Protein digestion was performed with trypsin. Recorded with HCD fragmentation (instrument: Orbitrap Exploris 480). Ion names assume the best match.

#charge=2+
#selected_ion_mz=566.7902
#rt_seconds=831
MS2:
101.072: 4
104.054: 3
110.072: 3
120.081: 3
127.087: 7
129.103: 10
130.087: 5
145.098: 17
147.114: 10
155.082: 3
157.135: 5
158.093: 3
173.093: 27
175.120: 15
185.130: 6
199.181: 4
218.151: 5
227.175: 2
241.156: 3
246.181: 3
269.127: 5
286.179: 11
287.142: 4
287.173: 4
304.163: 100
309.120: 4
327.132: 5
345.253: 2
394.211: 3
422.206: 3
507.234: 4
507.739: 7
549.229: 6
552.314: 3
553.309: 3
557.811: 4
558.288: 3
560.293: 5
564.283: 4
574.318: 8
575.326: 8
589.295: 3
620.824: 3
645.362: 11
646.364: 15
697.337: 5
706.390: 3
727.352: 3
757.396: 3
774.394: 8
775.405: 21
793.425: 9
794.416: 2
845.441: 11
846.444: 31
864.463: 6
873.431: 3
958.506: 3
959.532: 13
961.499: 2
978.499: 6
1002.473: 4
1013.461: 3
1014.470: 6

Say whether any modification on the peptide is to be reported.
The answer is no.

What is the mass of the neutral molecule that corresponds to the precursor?
Result 1131.566 Da; calc: (m/z − 1.00728) × 2.

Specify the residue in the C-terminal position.
The residue is lysine (K).

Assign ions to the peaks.
147.114 = y1, 706.390 = y6, 793.425 = y7, 864.463 = y8, 978.499 = y9, 155.082 = b2, 269.127 = b3, 129.103 = y1-H2O, 130.087 = y1-NH3, 127.087 = a2, 101.072 = Imm-Q, 120.081 = Imm-F

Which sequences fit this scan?
1. GPNASLQNGFK, probability 90%
Apparently also in the isolation window: TALAEAGGDVVK (2+, m/z 565.81): 173.093 = b2, 246.181 = y2, 286.179 = b3, 345.253 = y3, 645.362 = y7, 845.441 = y9